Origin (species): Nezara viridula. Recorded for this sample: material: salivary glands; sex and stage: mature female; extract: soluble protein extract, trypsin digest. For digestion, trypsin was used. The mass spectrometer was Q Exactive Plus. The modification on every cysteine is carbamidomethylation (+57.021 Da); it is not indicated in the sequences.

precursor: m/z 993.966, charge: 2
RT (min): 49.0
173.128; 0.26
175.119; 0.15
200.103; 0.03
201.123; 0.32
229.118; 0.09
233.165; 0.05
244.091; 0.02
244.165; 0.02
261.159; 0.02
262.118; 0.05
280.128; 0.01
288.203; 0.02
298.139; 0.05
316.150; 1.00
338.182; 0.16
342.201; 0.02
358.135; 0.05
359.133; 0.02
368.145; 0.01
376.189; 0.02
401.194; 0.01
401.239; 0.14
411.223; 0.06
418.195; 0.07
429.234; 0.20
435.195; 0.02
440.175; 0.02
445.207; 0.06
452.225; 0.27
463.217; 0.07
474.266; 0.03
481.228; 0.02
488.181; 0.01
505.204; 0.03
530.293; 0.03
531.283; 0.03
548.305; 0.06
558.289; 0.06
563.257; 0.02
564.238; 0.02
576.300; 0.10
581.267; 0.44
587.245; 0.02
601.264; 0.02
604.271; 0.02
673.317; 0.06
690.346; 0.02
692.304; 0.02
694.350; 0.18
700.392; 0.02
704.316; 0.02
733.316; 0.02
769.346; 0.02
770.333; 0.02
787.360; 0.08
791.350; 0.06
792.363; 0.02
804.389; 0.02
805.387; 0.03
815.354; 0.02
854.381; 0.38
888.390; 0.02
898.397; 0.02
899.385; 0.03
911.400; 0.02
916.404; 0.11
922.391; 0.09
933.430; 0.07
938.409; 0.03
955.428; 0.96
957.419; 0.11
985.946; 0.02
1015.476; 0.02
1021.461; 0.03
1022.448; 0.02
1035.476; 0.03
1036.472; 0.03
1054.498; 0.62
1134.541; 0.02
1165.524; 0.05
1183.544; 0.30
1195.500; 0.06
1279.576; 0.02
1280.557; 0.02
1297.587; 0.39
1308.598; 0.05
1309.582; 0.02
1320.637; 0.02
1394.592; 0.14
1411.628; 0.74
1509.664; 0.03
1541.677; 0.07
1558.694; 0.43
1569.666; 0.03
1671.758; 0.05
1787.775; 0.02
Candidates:
  SLDLFNNEVTCIENYR (confidence 99%)
Modified residues: only the fixed ones | Elemental formula: C85H131N23O30S | Bonds covered: 14 of 15 | Order not fixed by the main ion series: S1-L2
Labelled peaks:
175.119: y1
338.182: y2
452.225: y3
581.267: y4
694.350: y5
854.381: y6
955.428: y7
1054.498: y8
1183.544: y9
1297.587: y10
1411.628: y11
1558.694: y12
201.123: b2
316.150: b3
429.234: b4
576.300: b5
690.346: b6
804.389: b7
933.430: b8
435.195: y3-NH3
563.257: y4-H2O
564.238: y4-NH3
938.409: y7-NH3
1165.524: y9-H2O
1279.576: y10-H2O
1280.557: y10-NH3
1394.592: y11-NH3
1541.677: y12-NH3
298.139: b3-H2O
411.223: b4-H2O
558.289: b5-H2O
673.317: b6-NH3
787.360: b7-NH3
916.404: b8-NH3
1015.476: b9-NH3
173.128: a2
401.239: a4
548.305: a5
229.118: internal LD
233.165: internal LF-CO
244.091: internal NE
261.159: internal LF
262.118: internal FN
342.201: internal LDL
358.135: internal NNE
376.189: internal DLF
505.204: internal FNNE